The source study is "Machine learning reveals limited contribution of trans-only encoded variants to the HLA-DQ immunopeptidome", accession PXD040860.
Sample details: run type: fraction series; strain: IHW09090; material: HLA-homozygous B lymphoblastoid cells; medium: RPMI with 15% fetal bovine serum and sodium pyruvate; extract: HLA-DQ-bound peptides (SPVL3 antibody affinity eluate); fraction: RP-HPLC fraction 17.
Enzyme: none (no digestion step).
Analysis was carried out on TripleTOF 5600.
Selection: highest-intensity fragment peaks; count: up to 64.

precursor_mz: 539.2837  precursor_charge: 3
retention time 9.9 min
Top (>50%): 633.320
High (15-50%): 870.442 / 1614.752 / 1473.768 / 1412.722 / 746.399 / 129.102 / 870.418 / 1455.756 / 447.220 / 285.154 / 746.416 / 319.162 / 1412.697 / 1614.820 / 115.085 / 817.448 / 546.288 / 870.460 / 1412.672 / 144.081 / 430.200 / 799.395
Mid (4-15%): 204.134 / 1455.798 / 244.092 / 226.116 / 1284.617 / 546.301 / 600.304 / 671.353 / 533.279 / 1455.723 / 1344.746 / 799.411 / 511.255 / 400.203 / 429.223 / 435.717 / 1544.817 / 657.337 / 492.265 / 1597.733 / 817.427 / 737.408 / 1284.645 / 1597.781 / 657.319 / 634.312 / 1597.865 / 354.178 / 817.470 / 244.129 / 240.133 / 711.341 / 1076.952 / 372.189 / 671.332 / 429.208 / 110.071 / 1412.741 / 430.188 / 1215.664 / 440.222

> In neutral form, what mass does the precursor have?
(m/z − 1.00728) × 3 = 1614.829 Da.

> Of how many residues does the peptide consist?
Residues: 16.

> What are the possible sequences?
#1 AAEEKAAQALSVQDKG, probability 99%

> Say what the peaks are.
  633.32 y(6)
  870.44 b(9)
  1473.77 y(14)
  746.40 y(7)
  1455.76 y(14)-H2O
  447.22 y(4)
  319.16 y(3)
  1412.70 b(14)
  115.09 a(2)
  817.45 y(8)
  546.29 y(5)
  799.40 b(8)
  204.13 y(2)
  244.09 internal QD
  600.30 b(6)
  533.28 p-H2O^3
  511.26 b(5)-H2O
  400.20 b(8)^2
  435.72 b(9)^2
  1544.82 y(15)
  492.27 b(10)^2
  244.13 a(3)
  372.19 internal QDK
  671.33 b(7)
  429.21 y(4)-H2O
  430.19 y(4)-NH3
  1215.66 y(12)

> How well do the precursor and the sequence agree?
That is an error of +4.9 ppm, since the calculated m/z is 539.2810.

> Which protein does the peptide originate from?
Reduced folate transporter (SLC19A1, P41440), residues 475 to 490.

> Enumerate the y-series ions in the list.
y2, y3, y4, y5, y6, y7, y8, y12, y14 and y15.